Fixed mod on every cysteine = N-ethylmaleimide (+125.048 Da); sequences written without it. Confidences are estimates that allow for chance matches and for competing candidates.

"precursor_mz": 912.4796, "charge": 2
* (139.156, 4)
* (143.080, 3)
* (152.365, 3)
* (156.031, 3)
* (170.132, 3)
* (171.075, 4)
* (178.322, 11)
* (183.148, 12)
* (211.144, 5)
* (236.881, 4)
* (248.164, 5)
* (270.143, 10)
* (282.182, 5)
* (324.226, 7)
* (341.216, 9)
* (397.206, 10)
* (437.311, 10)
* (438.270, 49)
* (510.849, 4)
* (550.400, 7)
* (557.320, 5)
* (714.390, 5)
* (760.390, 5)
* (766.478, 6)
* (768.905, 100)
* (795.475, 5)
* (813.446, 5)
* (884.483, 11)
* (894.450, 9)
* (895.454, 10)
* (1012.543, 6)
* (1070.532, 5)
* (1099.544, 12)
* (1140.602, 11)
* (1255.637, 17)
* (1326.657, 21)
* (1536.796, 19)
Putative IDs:
1) STVPLADQQAVFEPPPK, 99%
Modified residues: none; Chemical formula: C83H130N20O26; Monoisotopic mass: 1822.9465 Da; Intensity explained: 72%; Bonds covered: 10 of 16; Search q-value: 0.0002; Precursor neutral mass: 1822.945 Da; Peptide ends: one end was not made by the enzyme; Order taken from the database: S1-V3, P4-L5, F12-E13, P15-K17
Ion assignments: 171.08 is b2-H2O, 183.15 is int. PL-CO, 211.14 is int. PL, 270.14 is b3-H2O, 282.18 is int. PLA, 341.22 is y3, 397.21 is int. PLAD, 438.27 is y4, 714.39 is y6, 760.39 is y14-NH3++, 768.91 is y14++, 813.45 is y7, 884.48 is y8, 1012.54 is y9, 1140.60 is y10, 1255.64 is y11, 1326.66 is y12, 1536.80 is y14

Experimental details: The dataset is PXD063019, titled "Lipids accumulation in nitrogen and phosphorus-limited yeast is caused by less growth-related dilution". The study covers Yarrowia lipolytica and Rhodotorula toruloides. The sample: strain: IFO0880; material: cells; method: label-free data-dependent acquisition, Orbitrap Fusion Lumos. Proteins were subjected to digestion with trypsin. Fragmentation was done with HCD.